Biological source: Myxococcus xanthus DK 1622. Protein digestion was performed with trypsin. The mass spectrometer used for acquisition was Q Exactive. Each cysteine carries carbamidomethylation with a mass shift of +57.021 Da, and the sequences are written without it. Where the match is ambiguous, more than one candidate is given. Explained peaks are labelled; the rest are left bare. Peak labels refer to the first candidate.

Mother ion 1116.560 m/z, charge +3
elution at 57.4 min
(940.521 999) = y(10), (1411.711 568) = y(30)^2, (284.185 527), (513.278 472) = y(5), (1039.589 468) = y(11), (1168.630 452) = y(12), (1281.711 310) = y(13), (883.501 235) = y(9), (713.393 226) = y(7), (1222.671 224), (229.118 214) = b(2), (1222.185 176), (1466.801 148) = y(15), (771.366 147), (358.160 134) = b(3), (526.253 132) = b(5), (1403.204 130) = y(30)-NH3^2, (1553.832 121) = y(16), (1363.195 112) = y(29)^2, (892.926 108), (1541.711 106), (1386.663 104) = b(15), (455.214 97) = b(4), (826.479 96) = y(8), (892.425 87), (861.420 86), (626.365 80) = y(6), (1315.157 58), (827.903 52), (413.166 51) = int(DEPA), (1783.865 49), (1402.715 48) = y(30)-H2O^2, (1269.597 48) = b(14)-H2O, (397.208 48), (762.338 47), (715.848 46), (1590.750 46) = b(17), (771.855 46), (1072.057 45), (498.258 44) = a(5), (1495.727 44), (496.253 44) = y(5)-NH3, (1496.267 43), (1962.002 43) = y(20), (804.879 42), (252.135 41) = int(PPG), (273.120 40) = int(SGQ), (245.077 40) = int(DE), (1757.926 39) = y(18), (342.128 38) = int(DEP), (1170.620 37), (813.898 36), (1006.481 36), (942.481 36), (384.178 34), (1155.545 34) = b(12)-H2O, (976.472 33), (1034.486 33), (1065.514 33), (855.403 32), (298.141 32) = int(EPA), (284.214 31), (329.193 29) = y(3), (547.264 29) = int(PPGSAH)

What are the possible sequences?
LDEPAPPGSAHTGGVGFGFSGQLEVGGLSLPSGPR (very high)